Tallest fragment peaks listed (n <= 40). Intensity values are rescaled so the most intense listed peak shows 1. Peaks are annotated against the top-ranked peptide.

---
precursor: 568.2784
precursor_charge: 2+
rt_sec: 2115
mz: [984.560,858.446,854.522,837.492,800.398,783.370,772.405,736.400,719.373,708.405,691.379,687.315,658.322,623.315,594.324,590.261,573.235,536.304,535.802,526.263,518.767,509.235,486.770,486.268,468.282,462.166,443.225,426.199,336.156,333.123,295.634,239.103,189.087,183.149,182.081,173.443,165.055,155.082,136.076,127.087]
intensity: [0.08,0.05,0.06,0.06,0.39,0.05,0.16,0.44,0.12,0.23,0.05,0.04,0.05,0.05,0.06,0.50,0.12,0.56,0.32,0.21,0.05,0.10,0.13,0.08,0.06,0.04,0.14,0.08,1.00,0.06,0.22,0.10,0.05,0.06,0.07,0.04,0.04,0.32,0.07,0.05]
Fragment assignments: 182.081: y1 +Y, 239.103: y2 +G, 336.156: y3 +P, 443.225: b4, 590.261: b5 +M[+15.9949], 295.634: b5^2, 687.315: b6 +P, 800.398: b7 +L, 426.199: b4-17, 526.263: b5-64, 573.235: b5-17, 623.315: b6-64, 736.400: b7-64, 783.370: b7-17, 772.405: a7, 127.087: PG-28 internal, 155.082: PG internal, 333.123: ANM[+15.9949] internal, 462.166: EANM[+15.9949] internal, 136.076: imm(Y)
Putative peptide: KEANM[+15.9949]PLPGY [very strong, 99%]
Modified residues: oxidation on M5; Chemical formula: C50H78N12O16S; Theoretical neutral mass: 1134.5379 Da; Precursor error: +3.8 ppm; Matched intensity: 65%; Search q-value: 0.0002; Organism: Homo sapiens; Neutral mass: 1134.542 Da; Order taken from the database: K1-N4

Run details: The origin of the sample is Homo sapiens. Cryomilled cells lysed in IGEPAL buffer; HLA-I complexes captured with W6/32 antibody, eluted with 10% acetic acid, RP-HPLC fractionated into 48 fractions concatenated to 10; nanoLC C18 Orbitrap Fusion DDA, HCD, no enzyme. Protease: none. For these measurements the instrument was Orbitrap Fusion.